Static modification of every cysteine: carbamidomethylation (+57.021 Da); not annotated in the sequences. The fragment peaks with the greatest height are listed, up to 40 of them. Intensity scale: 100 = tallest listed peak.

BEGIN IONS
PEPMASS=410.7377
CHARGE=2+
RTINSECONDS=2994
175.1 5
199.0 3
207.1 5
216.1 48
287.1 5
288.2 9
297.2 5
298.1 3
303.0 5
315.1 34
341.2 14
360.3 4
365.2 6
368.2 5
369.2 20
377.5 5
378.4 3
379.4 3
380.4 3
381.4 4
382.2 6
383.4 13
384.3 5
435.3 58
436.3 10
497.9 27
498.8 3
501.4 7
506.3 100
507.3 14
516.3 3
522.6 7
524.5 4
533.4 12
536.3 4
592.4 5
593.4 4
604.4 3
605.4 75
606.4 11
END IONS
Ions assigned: y1 at 175.1, b2-NH3 at 199.0, b2 at 216.1, y2 at 288.2, b3-H2O at 297.2, b3 at 315.1, b4-H2O at 368.2, b4-NH3 at 369.2, y3 at 435.3, y3 M+1 at 436.3, y4 at 506.3, y4 M+1 at 507.3, b5-NH3 at 516.3, y5 at 605.4, y5 M+1 at 606.4
Shortlist:
1. TNVAFIR (secure, 99%)
Modifications: none
Formula: C37H61N11O10
Calculated mass: 819.4603 Da
Share of listed intensity explained: 72%
Bond coverage: 5 of 6
Taxon: Mesomycoplasma hyopneumoniae
Order not fixed by the main ion series: T1-N2

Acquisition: Species in the dataset: Mesomycoplasma hyopneumoniae 232 and Mycoplasma feriruminatoris. Sample conditions: strain: 232; material: cells; medium: Hayflick medium without glucose with 0.5% sodium pyruvate; time: 48 h growth. enzyme=trypsin. Data were collected with CID fragmentation on LTQ Orbitrap Velos. MS2 resolution: low (0.5 m/z tolerance).